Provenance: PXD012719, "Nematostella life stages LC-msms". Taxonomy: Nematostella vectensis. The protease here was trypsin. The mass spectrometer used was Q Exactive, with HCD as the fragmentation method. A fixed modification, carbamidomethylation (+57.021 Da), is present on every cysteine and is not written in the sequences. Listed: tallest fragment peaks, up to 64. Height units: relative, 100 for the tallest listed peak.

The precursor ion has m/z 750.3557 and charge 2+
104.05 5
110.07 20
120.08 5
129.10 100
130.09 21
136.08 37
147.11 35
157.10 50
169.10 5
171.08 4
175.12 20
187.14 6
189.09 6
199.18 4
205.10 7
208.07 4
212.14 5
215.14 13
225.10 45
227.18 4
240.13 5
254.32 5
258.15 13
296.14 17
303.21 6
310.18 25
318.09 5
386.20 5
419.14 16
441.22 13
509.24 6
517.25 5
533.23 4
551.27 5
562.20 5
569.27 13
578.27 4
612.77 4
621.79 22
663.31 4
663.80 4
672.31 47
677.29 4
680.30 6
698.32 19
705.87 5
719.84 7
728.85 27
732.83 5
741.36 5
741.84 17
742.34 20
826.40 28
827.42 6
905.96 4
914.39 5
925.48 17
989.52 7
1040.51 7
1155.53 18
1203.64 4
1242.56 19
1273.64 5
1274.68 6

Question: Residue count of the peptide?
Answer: Peptide length = 12 residues.

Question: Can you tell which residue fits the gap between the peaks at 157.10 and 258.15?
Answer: They sit 101.05 apart, and that matches threonine (T) (residue mass 101.05).

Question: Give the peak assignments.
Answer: 104.05 -> immonium M; 129.10 -> a1+; 130.09 -> y1-NH3+; 136.08 -> immonium Y; 147.11 -> y1+; 157.10 -> b1+; 171.08 -> internal TS-H2O; 189.09 -> internal TS; 240.13 -> b2-H2O+; 258.15 -> b2+; 310.18 -> y2+; 318.09 -> internal SDD; 419.14 -> internal TSDD; 441.22 -> y3+; 551.27 -> y4-H2O+; 569.27 -> y4+; 578.27 -> y9++; 612.77 -> y10-H2O++; 621.79 -> y10++; 663.31 -> y11-H2O++; 663.80 -> y11-NH3++; 672.31 -> y11++; 677.29 -> b11++; 680.30 -> y5-H2O+; 698.32 -> y5+; 741.36 -> precursor-H2O++; 741.84 -> precursor-NH3++; 742.34 -> precursor-NH3++ iso1; 826.40 -> y6+; 925.48 -> y7+; 1040.51 -> y8+; 1155.53 -> y9+; 1242.56 -> y10+

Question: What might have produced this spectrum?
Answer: {"[+43.0058]-LTSDDVKEQMYK": "90%"}

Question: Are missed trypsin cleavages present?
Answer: n = 1; after K7.

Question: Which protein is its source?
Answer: Small ribosomal subunit protein uS15 (NEMVEDRAFT_v1g235818, A7SQP1), residues 28 to 39.

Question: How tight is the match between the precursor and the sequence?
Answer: Since the calculated m/z is 750.3560, the error works out to -0.3 ppm.